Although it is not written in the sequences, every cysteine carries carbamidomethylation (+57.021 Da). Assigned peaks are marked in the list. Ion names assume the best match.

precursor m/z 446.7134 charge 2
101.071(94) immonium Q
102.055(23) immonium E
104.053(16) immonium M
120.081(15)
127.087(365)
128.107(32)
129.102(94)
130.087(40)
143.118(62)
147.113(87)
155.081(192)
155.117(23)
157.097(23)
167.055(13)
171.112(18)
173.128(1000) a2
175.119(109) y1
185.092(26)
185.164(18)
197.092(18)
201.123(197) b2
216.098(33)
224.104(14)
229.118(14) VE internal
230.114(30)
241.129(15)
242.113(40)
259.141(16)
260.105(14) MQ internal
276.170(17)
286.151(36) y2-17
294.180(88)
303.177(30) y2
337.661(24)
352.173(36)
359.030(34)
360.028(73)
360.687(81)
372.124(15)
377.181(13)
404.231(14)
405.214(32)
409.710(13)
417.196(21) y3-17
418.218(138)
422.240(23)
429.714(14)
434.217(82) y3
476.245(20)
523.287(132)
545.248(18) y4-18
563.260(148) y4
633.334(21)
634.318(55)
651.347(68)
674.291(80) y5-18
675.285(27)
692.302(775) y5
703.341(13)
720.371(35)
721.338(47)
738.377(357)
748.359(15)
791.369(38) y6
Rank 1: TVEEMQR
Match confidence: very high
Elemental formula: C35H61N11O14S
Calculated mass: 891.4120 Da
Backbone bonds with an ion: 6 of 6
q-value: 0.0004
Observed mass: 891.412 Da
Stretches of unproven order: none
Further peaks fit a co-eluting peptide: GPSQTQFK (2+, m/z 446.73): y1 147.113, b2 155.081, b3 242.113, y2 294.180, y3 422.240, y4 523.287, y5 651.347, y6 738.377

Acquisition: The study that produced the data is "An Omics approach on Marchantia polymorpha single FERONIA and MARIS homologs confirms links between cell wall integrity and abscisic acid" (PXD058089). Taxon: Marchantia polymorpha. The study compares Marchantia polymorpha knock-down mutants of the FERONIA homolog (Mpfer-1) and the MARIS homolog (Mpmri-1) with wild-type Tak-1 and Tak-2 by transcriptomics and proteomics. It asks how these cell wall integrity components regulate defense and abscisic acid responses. Conditions of this sample: run type: fraction series; material: thallus with rhizoids; pooled conditions: Tak-1, Tak-2, Mpfer-1, Mpmri-1; extract: strong cation exchange fractionation; fraction: SCX fraction 5. The proteins were cleaved with trypsin. MS instrument: Q Exactive Plus | fragmentation: HCD.